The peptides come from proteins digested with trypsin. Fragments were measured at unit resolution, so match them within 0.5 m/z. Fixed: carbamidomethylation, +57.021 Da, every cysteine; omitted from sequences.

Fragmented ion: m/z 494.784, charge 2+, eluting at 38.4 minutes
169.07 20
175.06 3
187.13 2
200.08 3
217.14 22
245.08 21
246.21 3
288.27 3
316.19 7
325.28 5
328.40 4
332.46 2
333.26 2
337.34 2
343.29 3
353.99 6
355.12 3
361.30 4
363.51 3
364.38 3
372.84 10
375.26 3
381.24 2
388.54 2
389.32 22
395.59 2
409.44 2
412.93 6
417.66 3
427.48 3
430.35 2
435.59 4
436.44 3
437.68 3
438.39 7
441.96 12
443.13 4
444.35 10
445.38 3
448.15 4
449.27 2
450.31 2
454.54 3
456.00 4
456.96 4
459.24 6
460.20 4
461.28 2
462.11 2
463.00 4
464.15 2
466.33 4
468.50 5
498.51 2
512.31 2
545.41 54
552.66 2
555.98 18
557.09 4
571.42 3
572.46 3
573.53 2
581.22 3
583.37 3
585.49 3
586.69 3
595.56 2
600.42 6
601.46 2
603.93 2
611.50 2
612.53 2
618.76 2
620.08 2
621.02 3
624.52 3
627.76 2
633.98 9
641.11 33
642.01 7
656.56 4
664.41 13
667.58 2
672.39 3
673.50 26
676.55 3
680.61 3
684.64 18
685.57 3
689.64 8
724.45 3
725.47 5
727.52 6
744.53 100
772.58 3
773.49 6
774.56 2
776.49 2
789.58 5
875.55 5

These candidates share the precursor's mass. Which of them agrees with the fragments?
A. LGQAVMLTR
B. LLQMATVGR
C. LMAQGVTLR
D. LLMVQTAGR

C fits best. b and y ions matched: 6 for A, 7 for B, 14 for C and 7 for D.

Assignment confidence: very strong
What each peak is: 389.32 (y3), 545.41 (y5), 673.50 (y6), 744.53 (y7), 372.84 (y7^2), 875.55 (y8), 316.19 (b3), 444.35 (b4), 600.42 (b6), 727.52 (y7-17), 583.37 (b6-17), 217.14 (a2), 245.08 (b2 or y4^2), 445.38 (b4+i), 601.46 (b6+i)